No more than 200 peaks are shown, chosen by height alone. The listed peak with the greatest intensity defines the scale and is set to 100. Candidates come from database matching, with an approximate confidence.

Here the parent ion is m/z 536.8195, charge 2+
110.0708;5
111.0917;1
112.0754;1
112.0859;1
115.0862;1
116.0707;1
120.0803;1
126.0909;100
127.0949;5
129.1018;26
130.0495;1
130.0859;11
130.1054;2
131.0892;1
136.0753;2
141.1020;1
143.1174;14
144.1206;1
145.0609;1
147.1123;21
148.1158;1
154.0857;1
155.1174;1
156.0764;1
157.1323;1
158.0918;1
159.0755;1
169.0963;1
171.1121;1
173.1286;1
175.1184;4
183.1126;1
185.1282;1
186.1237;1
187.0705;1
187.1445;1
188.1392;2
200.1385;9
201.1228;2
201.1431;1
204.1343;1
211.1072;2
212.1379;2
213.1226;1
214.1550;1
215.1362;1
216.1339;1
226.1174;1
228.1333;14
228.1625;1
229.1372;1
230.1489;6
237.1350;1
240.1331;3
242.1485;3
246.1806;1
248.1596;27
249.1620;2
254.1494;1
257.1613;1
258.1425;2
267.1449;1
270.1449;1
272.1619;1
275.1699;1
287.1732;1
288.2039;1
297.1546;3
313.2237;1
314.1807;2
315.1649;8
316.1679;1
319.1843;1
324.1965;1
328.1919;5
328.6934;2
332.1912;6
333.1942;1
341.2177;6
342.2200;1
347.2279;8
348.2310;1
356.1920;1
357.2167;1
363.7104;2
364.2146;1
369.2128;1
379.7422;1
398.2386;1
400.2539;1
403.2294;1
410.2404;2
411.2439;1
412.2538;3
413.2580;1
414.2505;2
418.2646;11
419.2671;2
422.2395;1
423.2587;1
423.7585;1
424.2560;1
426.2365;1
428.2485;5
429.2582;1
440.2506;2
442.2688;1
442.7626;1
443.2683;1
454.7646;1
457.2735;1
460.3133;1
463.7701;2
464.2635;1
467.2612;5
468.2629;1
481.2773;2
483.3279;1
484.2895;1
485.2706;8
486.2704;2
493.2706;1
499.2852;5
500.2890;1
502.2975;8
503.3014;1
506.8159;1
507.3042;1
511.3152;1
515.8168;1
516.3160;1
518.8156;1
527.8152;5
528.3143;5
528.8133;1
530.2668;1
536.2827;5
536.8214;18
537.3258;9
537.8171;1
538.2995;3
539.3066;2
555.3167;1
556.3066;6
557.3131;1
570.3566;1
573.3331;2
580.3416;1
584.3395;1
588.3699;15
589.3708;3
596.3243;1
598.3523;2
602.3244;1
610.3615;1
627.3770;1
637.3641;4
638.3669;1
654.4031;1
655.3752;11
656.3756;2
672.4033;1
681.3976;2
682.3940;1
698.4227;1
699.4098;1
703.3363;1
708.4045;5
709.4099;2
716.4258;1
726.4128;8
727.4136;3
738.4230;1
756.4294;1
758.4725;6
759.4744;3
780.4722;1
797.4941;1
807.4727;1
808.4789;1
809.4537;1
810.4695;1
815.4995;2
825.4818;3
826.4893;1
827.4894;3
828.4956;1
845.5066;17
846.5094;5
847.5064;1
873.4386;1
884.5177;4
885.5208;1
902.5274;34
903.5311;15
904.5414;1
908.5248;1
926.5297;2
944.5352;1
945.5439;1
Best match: KEVQQLVTK
Estimated confidence: likely, 70%
Other contenders: none in contention
Neutral mass: 1071.624 Da
Interpreted peaks:
- y1-H2O, 129.10
- y1-NH3, 130.09
- y1-H2O isotope, 130.11
- y1-NH3 isotope, 131.09
- y1, 147.11
- y1 isotope, 148.12
- a2, 230.15
- b2-H2O, 240.13
- y2, 248.16
- y2 isotope, 249.16
- b2, 258.14
- int QLV, 341.22
- int QLV isotope, 342.22
- y3, 347.23
- y3 isotope, 348.23
- int VQQ, 356.19
- b3, 357.22
- b6++, 363.71
- b6++ isotope, 364.21
- b8-H2O++, 454.76
- a4, 457.27
- y4, 460.31
- b8++, 463.77
- y8-NH3++, 464.26
- b4-H2O, 467.26
- b4-H2O isotope, 468.26
- b4, 485.27
- b4 isotope, 486.27
- parent-H2O++, 527.82
- parent-H2O++ isotope, 528.31
- parent-H2O++ 2nd isotope, 528.81
- parent++, 536.82
- parent++ isotope, 537.33
- y5-H2O, 570.36
- y5, 588.37
- y5 isotope, 589.37
- y6-H2O, 698.42
- b6-H2O, 708.40
- b6-H2O isotope, 709.41
- y6, 716.43
- b6, 726.41
- b6 isotope, 727.41
- b7-H2O, 807.47
- b7-H2O isotope, 808.48
- y7, 815.50
- b7, 825.48
- b7 isotope, 826.49
- b8-H2O, 908.52
- b8, 926.53
- y8, 944.54
- y8 isotope, 945.54

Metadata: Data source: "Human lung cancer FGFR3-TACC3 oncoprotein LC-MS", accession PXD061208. Organism of origin: Homo sapiens. Proteolysis: trypsin. Run on Orbitrap Exploris 480, fragmented with HCD.